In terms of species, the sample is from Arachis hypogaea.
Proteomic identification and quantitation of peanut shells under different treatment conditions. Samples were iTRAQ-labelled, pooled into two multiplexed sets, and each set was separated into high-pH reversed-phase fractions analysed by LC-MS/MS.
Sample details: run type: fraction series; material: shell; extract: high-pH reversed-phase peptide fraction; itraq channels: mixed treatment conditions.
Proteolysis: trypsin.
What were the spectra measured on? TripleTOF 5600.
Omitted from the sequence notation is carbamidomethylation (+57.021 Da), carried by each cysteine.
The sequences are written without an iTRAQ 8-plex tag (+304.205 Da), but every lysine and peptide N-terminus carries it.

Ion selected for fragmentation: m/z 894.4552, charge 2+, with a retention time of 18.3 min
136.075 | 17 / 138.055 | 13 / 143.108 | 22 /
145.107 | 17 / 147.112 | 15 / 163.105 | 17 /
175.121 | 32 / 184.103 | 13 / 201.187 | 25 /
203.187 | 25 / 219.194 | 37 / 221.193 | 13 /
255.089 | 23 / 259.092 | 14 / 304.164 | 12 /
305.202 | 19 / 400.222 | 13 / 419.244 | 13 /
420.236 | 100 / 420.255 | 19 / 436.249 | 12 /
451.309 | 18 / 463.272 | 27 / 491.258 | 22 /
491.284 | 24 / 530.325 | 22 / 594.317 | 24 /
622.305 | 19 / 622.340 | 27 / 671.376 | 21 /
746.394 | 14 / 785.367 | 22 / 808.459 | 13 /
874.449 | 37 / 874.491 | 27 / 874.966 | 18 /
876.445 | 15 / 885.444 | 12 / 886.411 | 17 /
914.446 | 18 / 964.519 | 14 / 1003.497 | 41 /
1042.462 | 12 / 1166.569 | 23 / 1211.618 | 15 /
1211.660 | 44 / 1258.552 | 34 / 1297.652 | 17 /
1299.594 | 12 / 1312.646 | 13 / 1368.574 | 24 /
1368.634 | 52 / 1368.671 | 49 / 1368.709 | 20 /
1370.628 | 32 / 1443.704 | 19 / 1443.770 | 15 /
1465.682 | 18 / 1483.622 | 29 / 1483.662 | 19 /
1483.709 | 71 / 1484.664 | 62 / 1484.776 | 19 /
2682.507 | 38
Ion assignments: 175.12 y1 +R; 304.16 y2 +E; 530.33 y4 +LI; 746.39 y6 +SE; 874.45 y7 +Q; 1003.50 y8 +E; 1166.57 y9 +Y; 1368.63 y11 +AM; 420.24 b1 +D; 491.28 b2 +A; 622.31 b3 +M; 785.37 b4 +Y; 1042.46 b6 +EQ; 1258.55 b8 +SE; 400.22 y3-17; 463.27 a2; 594.32 a3; 885.44 parent-18^2; 136.08 Imm-Y
Likeliest peptide: DAMYEQSELIER
Estimated confidence: 99%
Molecular formula: C69[13C]7H122N19[15N]O27S
Error: +13.7 ppm
Share of listed intensity explained: 34%
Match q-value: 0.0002
Measured neutral mass: 1786.896 Da
Order not shown by the fragments: S7-E8